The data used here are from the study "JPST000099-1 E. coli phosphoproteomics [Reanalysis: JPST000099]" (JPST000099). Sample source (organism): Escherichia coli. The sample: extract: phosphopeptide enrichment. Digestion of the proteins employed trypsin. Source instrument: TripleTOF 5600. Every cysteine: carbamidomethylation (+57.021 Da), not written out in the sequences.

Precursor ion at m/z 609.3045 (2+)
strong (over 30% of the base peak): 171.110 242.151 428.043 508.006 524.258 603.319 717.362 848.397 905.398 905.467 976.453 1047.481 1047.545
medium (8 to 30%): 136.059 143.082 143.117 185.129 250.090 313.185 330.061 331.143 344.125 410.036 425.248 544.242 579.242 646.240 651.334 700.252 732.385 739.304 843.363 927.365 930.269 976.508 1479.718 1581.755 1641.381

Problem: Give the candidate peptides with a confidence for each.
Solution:
1. AVAAGMNPMDLK | 0.99

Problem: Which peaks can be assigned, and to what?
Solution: y9 976.45; y10 1047.48; y6 717.36; b3 242.15; y5 603.32; y7 848.40; b2 171.11; y10++ 524.26; int PMD 344.13; b4 313.19; int AAGM 331.14; int AA 143.08; a2 143.12

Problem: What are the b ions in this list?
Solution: b2, b3 and b4.

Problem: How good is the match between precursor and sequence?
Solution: The deviation from the calculated m/z of 609.3045 is 0.0 ppm.